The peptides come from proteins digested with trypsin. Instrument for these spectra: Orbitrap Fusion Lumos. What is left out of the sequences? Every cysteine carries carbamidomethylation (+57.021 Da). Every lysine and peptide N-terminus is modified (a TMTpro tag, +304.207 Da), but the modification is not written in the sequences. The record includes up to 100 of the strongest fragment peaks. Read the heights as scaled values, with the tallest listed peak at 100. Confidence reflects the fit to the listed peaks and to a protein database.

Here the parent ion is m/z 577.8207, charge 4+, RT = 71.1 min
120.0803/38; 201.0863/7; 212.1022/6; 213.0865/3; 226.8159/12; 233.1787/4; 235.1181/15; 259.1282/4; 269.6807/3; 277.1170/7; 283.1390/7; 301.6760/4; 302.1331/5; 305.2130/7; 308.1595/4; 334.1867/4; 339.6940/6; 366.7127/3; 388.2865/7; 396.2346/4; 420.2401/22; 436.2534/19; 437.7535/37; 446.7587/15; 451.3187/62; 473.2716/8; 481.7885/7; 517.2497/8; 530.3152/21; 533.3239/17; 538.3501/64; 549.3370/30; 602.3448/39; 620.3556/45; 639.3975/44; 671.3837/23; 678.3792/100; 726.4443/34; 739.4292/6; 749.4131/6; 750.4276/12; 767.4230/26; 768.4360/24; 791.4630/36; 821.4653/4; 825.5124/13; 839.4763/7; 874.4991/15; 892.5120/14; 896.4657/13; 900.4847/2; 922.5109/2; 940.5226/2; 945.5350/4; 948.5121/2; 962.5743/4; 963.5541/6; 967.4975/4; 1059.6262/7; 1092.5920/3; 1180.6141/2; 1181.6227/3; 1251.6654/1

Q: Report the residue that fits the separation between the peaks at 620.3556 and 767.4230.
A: The peaks are 147.0674 apart, matching phenylalanine (F) with residue mass 147.0684.

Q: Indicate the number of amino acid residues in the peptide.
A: Length: 15 residues.

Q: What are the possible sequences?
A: DISFEAPNAPHVFQK [0.99]

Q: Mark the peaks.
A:
  120.0803 Imm-F
  201.0863 internal-EA
  212.1022 internal-PN
  235.1181 internal-PH
  277.1170 internal-FE
  283.1390 internal-APN
  305.2130 intact tag
  334.1867 internal-PHV
  420.2401 b1
  451.3187 y1
  473.2716 y5-NH3^2
  481.7885 y5^2
  517.2497 internal-PNAPH
  530.3152 y6^2
  533.3239 b2
  602.3448 b3-H2O
  620.3556 b3
  671.3837 y9^2
  726.4443 y3
  739.4292 a4
  749.4131 b4-H2O
  767.4230 b4
  825.5124 y4
  896.4657 b5
  962.5743 y5
  967.4975 b6
  1059.6262 y6

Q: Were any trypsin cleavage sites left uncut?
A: It has none.